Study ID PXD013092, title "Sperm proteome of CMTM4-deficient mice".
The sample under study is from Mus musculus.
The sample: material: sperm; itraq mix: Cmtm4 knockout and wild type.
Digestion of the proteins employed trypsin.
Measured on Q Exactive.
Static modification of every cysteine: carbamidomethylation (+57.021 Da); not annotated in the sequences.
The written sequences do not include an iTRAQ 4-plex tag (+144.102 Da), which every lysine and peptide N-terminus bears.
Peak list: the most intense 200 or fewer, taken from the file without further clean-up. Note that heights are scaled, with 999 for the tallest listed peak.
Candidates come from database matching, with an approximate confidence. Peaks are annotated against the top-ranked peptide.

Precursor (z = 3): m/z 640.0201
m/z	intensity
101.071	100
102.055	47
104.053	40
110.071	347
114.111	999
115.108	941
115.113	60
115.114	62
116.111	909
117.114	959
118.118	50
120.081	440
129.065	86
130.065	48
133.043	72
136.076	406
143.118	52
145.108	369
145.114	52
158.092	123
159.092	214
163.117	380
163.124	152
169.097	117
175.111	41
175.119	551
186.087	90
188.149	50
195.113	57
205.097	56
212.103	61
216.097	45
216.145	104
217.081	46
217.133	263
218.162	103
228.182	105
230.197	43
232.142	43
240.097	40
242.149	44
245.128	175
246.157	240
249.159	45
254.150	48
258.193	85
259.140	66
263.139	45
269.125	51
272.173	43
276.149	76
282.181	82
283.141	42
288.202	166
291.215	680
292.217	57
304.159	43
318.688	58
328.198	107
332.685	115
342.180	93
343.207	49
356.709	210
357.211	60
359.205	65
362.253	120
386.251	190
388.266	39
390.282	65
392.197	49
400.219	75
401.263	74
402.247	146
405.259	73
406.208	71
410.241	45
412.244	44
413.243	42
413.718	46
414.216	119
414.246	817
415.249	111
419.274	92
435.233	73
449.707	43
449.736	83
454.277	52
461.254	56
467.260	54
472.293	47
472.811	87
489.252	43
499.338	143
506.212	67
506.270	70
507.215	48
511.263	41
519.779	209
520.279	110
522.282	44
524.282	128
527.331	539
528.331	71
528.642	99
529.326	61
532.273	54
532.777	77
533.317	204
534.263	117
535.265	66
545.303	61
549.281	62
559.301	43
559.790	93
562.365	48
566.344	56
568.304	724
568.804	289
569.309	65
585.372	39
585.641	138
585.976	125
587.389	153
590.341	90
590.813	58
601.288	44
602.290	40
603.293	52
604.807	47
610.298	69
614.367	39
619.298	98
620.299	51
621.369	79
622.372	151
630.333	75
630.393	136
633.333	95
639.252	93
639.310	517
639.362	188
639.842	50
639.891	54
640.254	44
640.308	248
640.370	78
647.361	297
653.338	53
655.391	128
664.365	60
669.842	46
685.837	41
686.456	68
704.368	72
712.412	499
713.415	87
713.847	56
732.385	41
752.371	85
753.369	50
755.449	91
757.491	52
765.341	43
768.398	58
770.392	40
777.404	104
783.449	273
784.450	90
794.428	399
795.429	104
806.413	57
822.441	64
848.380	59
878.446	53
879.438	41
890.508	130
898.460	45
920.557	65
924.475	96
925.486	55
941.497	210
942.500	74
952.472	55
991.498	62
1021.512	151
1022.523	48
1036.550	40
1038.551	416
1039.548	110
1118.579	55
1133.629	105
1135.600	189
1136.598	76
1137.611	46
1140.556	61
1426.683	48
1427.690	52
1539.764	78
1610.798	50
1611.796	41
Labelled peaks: 291.215 = y1, 419.274 = y2, 533.317 = y3, 647.361 = y4, 794.428 = y5, 941.497 = y6, 1038.551 = y7, 519.779 = y7(2+), 1135.600 = y8, 568.304 = y8(2+), 246.157 = b1, 343.207 = b2, 414.246 = b3, 527.331 = b4, 655.391 = b5, 712.412 = b6, 783.449 = b7, 401.263 = y2-H2O, 402.247 = y2-NH3, 630.333 = y4-NH3, 777.404 = y5-NH3, 924.475 = y6-NH3, 511.263 = y7-NH3(2+), 1118.579 = y8-NH3, 559.790 = y8-NH3(2+), 1610.798 = b14-NH3, 218.162 = a1, 386.251 = a3, 499.338 = a4, 755.449 = a7, 129.065 = GA internal, 158.092 = QG-CO internal, 169.097 = PA internal, 186.087 = QG internal, 195.113 = PP internal, 217.133 = PF-CO internal, 242.149 = IQ internal, 245.128 = PF internal, 282.181 = PAI internal, 342.180 = PPF internal, 392.197 = PFF internal, 410.241 = PAIQ internal, 467.260 = PAIQG internal, 489.252 = PPFF internal, 603.293 = PPFFN internal, 101.071 = Imm-Q, 120.081 = Imm-F, 145.108 = cleaved tag, 114.111 = reporter ion, 115.108 = reporter ion, 115.113 = reporter ion, 115.114 = reporter ion, 116.111 = reporter ion, 117.114 = reporter ion, 118.118 = reporter ion iso1, 292.217 = y1 iso1, 415.249 = b3 iso1, 520.279 = y7(2+) iso1, 528.331 = b4 iso1, 568.804 = y8(2+) iso1, 569.309 = y8(2+) iso2, 713.415 = b6 iso1, 784.450 = b7 iso1, 795.429 = y5 iso1, 925.486 = y6-NH3 iso1, 942.500 = y6 iso1, 1039.548 = y7 iso1, 1136.598 = y8 iso1, 1137.611 = y8 iso2, 1611.796 = b14-NH3 iso1
Peptide matches:
1. TPAIQGAPPFFNNQK - 99%
Mass error: +1.7 ppm
Share of listed intensity explained: 57%
Neutral mass: 1917.038 Da